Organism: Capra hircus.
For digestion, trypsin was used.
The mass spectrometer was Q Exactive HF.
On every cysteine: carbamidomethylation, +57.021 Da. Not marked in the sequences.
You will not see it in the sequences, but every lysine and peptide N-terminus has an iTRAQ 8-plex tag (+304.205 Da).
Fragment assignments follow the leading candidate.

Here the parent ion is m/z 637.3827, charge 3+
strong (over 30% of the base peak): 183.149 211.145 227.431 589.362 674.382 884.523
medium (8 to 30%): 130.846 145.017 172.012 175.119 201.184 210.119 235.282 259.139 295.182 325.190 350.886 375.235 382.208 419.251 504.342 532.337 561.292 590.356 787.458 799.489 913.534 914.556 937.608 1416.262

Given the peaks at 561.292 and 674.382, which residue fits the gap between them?
Gap: 113.090 | Match: leucine or isoleucine (L/I) | Residue mass: 113.084

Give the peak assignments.
175.119 y1 | 183.149 internal PL-CO | 211.145 internal PL | 259.139 y2-NH3 | 375.235 y3 | 382.208 internal GPLN | 419.251 b2 | 504.342 a3 | 532.337 b3 | 561.292 y5 | 589.362 b4 | 674.382 y6 | 787.458 y7 | 799.489 b6 | 884.523 y8 | 913.534 b7

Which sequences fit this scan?
GGLGPLNIPLLADVTR
How sure: 0.99

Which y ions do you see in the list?
y1, y3, y5, y6, y7 and y8.

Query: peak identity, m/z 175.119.
m/z 175.119, ion y1, the last residue (R), charge 1+.

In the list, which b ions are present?
b2, b3, b4, b6 and b7.

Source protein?
Peroxiredoxin-2 (H9B8T8), residues 95 to 110; it is shared, with other genes numbering 2.